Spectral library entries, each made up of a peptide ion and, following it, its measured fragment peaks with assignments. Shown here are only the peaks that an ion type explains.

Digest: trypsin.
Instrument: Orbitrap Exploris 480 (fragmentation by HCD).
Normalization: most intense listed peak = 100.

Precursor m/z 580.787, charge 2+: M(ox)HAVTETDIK
(110.073 : 4.8) [imm. H]
(129.103 : 100.0) [y1-H2O]
(130.087 : 16.7) [y1-NH3]
(147.114 : 24.6) [y1]
(221.105 : 15.6) [b2-CH4SO]
(260.197 : 23.0) [y2]
(285.104 : 16.5) [b2]
(292.141 : 6.1) [b3-CH4SO]
(356.142 : 10.9) [b3]
(548.792 : 6.3) [prec-CH4SO(2+)]
(706.355 : 8.3) [y6]
(805.432 : 11.8) [y7]
(876.470 : 26.3) [y8]
(901.389 : 7.5) [b8]
How sure: near certain

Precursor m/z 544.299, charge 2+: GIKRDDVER
(143.118 : 18.7) [a2]
(171.114 : 12.3) [b2]
(175.120 : 80.2) [y1]
(403.233 : 66.2) [y3]
(450.729 : 17.9) [y7-NH3(2+)]
(518.260 : 21.9) [y4]
(535.292 : 31.5) [prec-H2O(2+)]
(535.784 : 100.0) [prec-NH3(2+)]
(570.334 : 11.1) [b5]
(633.291 : 17.7) [y5]
(685.366 : 64.8) [b6]
(772.370 : 13.0) [y6-NH3]
(913.473 : 47.3) [b8]
How sure: near certain

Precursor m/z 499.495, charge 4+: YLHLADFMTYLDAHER
(104.053 : 80.6) [imm. M]
(110.072 : 33.7) [imm. H]
(120.081 : 70.9) [imm. F]
(136.077 : 63.9) [imm. Y]
(175.121 : 18.6) [y1]
(237.124 : 91.0) [internal TY-CO]
(249.161 : 13.3) [a2]
(256.632 : 13.9) [y4(2+)]
(265.121 : 25.9) [internal TY]
(304.166 : 12.5) [y2]
(370.692 : 36.7) [y6(2+)]
(414.218 : 37.4) [b3]
(437.217 : 19.9) [internal HLAD]
(441.222 : 21.4) [y3]
(452.224 : 29.9) [y7(2+)]
(502.747 : 46.0) [y8(2+)]
(512.260 : 50.6) [y4]
(527.301 : 16.1) [b4]
(627.289 : 100.0) [y5]
(713.366 : 39.6) [b6]
(740.371 : 72.9) [y6]
(860.430 : 44.0) [b7]
(903.431 : 21.9) [y7]
How sure: near certain

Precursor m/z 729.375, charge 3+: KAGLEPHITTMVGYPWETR
(104.054 : 24.3) [imm. M]
(110.072 : 17.8) [imm. H]
(136.077 : 25.6) [imm. Y]
(175.120 : 36.6) [y1]
(276.167 : 18.5) [y2]
(344.676 : 12.7) [y5(2+)]
(367.206 : 34.0) [b7(2+)]
(423.745 : 12.0) [b8(2+)]
(465.264 : 100.0) [b9-H2O(2+)]
(474.269 : 17.8) [b9(2+)]
(515.790 : 38.9) [b10-H2O(2+)]
(524.797 : 29.8) [b10(2+)]
(581.315 : 24.3) [b11-H2O(2+)]
(590.314 : 12.7) [b11(2+)]
(668.356 : 20.3) [b13(2+)]
(688.343 : 71.3) [y5]
(733.402 : 26.9) [b7]
(851.405 : 21.9) [y6]
(908.432 : 91.1) [y7]
(1007.497 : 44.8) [y8]
(1138.547 : 25.0) [y9]
(1239.580 : 23.8) [y10]
(1340.643 : 41.0) [y11]
How sure: near certain

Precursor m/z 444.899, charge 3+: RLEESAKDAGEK
(102.056 : 7.6) [imm. E]
(112.088 : 10.9) [imm. R-NH3]
(129.103 : 100.0) [y1-H2O]
(130.087 : 27.1) [y1-NH3]
(147.114 : 67.4) [y1]
(315.168 : 63.8) [y3-H2O]
(399.239 : 7.4) [b3]
(404.217 : 11.8) [y4]
(438.897 : 10.1) [prec-H2O(3+)]
(465.238 : 13.4) [b8(2+)]
(519.245 : 16.5) [y5]
(528.283 : 12.6) [b4]
(529.280 : 6.2) [b10(2+)]
(579.795 : 7.1) [y11-H2O(2+)]
(593.786 : 5.7) [b11(2+)]
(597.304 : 5.5) [b5-H2O]
(615.318 : 14.5) [b5]
(647.346 : 8.6) [y6]
(658.357 : 16.2) [a6]
(686.352 : 19.9) [b6]
How sure: near certain